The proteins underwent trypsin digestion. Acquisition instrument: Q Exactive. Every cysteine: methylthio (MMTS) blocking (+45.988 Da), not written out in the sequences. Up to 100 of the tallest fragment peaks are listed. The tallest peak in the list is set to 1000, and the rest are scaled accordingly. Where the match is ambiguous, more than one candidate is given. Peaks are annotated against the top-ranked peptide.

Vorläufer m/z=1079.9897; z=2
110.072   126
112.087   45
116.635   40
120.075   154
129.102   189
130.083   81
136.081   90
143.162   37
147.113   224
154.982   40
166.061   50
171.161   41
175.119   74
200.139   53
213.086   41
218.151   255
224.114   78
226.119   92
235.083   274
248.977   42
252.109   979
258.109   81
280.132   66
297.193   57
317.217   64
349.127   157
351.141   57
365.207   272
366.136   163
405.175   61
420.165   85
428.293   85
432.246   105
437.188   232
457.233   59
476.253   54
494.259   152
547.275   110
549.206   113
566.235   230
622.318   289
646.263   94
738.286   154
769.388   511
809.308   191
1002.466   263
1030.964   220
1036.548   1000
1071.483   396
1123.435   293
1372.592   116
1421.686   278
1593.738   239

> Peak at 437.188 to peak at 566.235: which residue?
With a residue mass of 129.043, glutamate (E) matches the gap of 129.047.

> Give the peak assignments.
147.113 -> y1 +K; 218.151 -> y2 +A; 494.259 -> y4 +EF; 622.318 -> y6 +GA; 769.388 -> y7 +F; 1036.548 -> y10 +PAV; 1421.686 -> y14; 1593.738 -> y16 +GN(deam); 252.109 -> b2 +NH; 437.188 -> b4 +NA; 566.235 -> b5 +E; 738.286 -> b7 +GN(deam); 809.308 -> b8 +A; 1123.435 -> b11 +AQD; 646.263 -> b13++ +PA; 129.102 -> y1-H2O; 200.139 -> y2-H2O; 476.253 -> y4-H2O; 235.083 -> b2-NH3; 349.127 -> b3-NH3; 420.165 -> b4-NH3; 549.206 -> b5-NH3; 1372.592 -> b14-H2O; 224.114 -> a2; 1071.483 -> parent-NH3++; 213.086 -> internal-DP; 258.109 -> internal-AEG; 405.175 -> internal-FGAE; 110.072 -> immonium H

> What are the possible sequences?
NHNAEGN(deam)AAQDPAVFGAEFAK
Estimated confidence: firm
Runners-up: none found

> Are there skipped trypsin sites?
Missed sites: 0.

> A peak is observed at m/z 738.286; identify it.
Ion: b7. m/z: 738.286. Corresponds to the first 7 residues (NHNAEGN), charge 1+.

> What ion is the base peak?
The peak at m/z 1036.548 belongs to y10, i.e. the last 10 residues (PAVFGAEFAK), charge 1+.

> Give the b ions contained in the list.
b2, b4, b5, b7, b8, b11 and b13.